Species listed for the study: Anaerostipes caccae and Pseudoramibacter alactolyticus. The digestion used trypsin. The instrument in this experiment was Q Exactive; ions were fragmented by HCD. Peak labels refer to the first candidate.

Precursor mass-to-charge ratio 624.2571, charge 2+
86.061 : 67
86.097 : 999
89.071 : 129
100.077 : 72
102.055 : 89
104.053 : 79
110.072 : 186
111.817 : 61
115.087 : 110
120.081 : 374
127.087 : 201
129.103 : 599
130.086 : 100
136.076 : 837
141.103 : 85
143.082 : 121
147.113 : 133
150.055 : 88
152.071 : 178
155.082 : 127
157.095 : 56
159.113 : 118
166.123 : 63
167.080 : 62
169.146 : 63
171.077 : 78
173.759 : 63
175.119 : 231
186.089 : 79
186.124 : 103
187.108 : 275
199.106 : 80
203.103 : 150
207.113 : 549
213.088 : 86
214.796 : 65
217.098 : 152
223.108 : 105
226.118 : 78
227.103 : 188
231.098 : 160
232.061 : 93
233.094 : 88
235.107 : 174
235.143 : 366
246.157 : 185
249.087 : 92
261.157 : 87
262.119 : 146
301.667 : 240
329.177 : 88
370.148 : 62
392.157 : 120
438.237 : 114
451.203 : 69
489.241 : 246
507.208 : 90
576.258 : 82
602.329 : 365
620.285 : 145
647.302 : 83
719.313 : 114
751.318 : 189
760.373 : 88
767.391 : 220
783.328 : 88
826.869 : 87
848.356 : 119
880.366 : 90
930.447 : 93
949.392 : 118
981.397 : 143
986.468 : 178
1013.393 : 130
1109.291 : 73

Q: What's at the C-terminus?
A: Arginine (R)

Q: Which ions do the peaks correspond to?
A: {"y1 +R": 175.119, "y2 +A": 246.157, "y4 +NE": 489.241, "y6^2+ +M(ox)M(ox)": 392.157, "y8 +TE": 1013.393, "y8^2+": 507.208, "b2 +AY": 235.107, "y6-CH4SO": 719.313, "y7-CH4SO": 848.356, "b2-H2O": 217.098, "a2": 207.113, "immonium E": 102.055, "immonium M": 104.053, "immonium Y": 136.076}

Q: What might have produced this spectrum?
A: AYTEM(ox)M(ox)NEAR, 99%